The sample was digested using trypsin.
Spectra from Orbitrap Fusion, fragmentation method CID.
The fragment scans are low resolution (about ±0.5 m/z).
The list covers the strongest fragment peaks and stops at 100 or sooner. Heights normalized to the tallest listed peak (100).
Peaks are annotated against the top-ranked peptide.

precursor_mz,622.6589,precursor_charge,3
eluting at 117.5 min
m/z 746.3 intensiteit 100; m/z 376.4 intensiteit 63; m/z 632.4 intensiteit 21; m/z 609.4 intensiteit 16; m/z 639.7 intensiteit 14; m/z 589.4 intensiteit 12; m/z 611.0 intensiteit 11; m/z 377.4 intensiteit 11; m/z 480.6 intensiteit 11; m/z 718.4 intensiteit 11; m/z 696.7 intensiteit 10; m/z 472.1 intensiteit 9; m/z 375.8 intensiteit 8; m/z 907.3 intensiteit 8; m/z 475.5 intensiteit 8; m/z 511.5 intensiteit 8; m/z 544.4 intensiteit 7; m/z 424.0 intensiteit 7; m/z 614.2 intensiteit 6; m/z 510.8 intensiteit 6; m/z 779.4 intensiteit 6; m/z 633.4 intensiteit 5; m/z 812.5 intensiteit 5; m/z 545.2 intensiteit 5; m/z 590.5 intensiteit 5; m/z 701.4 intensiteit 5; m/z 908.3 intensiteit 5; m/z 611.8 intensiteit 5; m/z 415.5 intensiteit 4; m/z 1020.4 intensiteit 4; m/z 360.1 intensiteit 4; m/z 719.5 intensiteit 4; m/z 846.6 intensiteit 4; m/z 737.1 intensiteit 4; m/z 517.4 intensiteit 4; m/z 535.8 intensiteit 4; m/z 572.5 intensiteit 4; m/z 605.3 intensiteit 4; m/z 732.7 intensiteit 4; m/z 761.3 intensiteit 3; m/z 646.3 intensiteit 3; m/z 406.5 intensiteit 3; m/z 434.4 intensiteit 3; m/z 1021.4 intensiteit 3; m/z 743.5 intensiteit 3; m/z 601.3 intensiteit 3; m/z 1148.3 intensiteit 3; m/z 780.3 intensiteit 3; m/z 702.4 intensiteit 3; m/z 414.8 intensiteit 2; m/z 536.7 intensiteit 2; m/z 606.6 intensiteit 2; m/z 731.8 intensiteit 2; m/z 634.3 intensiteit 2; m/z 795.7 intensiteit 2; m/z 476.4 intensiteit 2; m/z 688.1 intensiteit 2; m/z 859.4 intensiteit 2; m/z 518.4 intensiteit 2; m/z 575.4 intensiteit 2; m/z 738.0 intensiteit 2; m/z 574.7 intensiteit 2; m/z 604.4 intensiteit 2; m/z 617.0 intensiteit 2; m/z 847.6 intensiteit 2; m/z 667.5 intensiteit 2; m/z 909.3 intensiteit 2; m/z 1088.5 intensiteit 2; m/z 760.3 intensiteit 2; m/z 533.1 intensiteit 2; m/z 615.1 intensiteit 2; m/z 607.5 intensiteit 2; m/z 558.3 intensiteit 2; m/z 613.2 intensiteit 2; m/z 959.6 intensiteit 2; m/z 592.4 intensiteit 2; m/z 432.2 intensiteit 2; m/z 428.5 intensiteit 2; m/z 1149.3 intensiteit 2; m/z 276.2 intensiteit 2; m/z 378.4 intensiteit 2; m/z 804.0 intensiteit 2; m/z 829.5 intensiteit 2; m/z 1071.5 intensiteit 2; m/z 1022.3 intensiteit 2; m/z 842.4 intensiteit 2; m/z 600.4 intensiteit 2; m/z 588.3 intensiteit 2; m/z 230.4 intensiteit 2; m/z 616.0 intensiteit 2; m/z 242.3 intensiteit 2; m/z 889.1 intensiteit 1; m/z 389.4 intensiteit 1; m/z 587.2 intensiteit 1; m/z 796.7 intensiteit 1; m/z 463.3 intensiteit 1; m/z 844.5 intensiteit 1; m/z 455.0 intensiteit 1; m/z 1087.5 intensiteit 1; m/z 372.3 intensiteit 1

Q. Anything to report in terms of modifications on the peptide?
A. Yes (carbamidomethylation on C2 and a TMT 6/10/11-plex tag on K14).

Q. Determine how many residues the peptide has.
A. 14 amino acid residues.

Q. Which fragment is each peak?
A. 376.4 (y1 +K(+229.16)), 475.5 (y2 +V), 589.4 (y3 +N), 718.4 (y4 +E), 846.6 (y5 +Q), 480.6 (y6^2 +L), 544.4 (y7^2 +Q), 667.5 (y9^2 +VF), 632.4 (b6), 779.4 (b7 +F), 907.3 (b8 +Q), 639.7 (b11^2 +LQE), 696.7 (b12^2 +N), 746.3 (b13^2 +V), 377.4 (y1+i), 476.4 (y2+i), 590.5 (y3+i), 633.4 (b6+i), 719.5 (y4+i), 780.3 (b7+i), 847.6 (y5+i), 908.3 (b8+i)

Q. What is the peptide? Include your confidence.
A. VC(+57.02)GDTVFQLQENVK(+229.16) (prob. 0.99)

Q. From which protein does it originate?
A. Integrin alpha-7 (Itga7, Q61738), residues 614 to 627.

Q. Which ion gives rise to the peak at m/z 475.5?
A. What appears at m/z 475.5 is y2, namely the last 2 residues (VK), charge 1+.

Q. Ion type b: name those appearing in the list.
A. b6, b7, b8, b11, b12 and b13.

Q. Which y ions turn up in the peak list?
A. y1, y2, y3, y4, y5, y6, y7 and y9.